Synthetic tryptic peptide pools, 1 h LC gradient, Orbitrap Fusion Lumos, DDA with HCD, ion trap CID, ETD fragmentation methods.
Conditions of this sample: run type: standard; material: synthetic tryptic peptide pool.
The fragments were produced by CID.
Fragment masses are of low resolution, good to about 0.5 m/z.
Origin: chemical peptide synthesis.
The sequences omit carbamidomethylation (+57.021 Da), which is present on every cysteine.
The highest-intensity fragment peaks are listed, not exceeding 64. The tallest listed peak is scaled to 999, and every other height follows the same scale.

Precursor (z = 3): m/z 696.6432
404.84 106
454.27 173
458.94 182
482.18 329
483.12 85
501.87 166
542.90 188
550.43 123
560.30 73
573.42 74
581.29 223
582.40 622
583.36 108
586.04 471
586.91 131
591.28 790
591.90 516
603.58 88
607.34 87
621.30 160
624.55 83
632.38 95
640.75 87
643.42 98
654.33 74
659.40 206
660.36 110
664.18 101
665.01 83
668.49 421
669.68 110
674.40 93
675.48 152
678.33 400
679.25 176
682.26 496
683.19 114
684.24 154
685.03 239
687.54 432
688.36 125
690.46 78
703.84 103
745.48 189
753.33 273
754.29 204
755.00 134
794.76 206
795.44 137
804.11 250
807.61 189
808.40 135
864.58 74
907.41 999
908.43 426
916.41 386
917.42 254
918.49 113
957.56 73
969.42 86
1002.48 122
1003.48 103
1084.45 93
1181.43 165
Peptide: NEHAAVWVPDSEATVCM[+15.9949]R (confidence 0.90)
PTMs: oxidation on M17
Molecular formula: C87H134N26O30S2
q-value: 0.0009
Residues whose order the peaks leave open: N1-W7, S11-E12, C16-M17
What each peak is: 404.84 [b7++] | 454.27 [b8++] | 482.18 [y3] | 483.12 [y3 isotope] | 542.90 [y9++] | 560.30 [b10++] | 581.29 [y4] | 582.40 [y10-H2O++] | 591.28 [y10++] | 640.75 [y11++] | 659.40 [b12-H2O++] | 668.49 [b12++] | 682.26 [y5] | 683.19 [y5 isotope] | 703.84 [b13++] | 745.48 [b14-H2O++] | 753.33 [y6] | 804.11 [b15++] | 907.41 [b8] | 908.43 [b8 isotope] | 957.56 [b17++] | 969.42 [y8] | 1084.45 [y9] | 1181.43 [y10]